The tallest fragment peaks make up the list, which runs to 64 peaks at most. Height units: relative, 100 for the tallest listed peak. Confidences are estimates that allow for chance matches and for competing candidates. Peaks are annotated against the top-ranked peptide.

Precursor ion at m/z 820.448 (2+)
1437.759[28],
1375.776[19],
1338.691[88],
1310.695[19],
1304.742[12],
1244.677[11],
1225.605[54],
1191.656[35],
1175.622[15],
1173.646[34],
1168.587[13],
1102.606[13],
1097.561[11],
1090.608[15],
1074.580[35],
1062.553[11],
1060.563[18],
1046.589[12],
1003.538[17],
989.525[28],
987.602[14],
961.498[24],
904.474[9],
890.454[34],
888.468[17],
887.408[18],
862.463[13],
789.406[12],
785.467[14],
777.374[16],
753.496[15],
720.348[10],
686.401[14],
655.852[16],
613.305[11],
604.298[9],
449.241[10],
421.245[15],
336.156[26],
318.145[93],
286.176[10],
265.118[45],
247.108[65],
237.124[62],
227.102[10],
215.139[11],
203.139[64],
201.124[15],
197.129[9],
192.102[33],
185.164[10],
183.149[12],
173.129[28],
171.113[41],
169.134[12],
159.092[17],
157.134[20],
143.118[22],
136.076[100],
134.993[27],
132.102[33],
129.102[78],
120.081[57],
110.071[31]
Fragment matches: 132.102 is y(1); 203.139 is y(2); 753.496 is y(8); 987.602 is y(10); 1090.608 is y(11); 1191.656 is y(12); 1304.742 is y(13); 1375.776 is y(14); 265.118 is b(2); 336.156 is b(3); 449.241 is b(4); 887.408 is b(8); 1168.587 is b(11); 1225.605 is b(12); 613.305 is b(12)^2; 1338.691 is b(13); 1437.759 is b(14); 1173.646 is y(12)-H2O; 247.108 is b(2)-H2O; 318.145 is b(3)-H2O; 604.298 is b(12)-H2O^2; 237.124 is a(2); 421.245 is a(4); 1310.695 is a(13); 143.118 is internal-GI-CO; 171.113 is internal-GI; 197.129 is internal-LT-H2O; 215.139 is internal-LT; 286.176 is internal-TAL; 110.071 is H immonium; 136.076 is Y immonium
Possible sequences:
* YTALTCPHPLAGIVAL	0.99
Molecular formula: C76H122N18O20S; Calculated monoisotopic mass: 1638.8803 Da; Intensity explained: 60%; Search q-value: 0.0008; Protein match: Acyl-protein thioesterase 2 (LYPLA2, O95372); Organism: Homo sapiens; Precursor neutral mass: 1638.881 Da

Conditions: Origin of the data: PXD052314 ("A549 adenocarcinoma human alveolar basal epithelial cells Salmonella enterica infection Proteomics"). Species listed for the study: Escherichia coli and Homo sapiens. Sample details: strain: A549; material: cells. Digestion enzyme: none used. Instrument: Orbitrap Exploris 480 (fragmentation by HCD).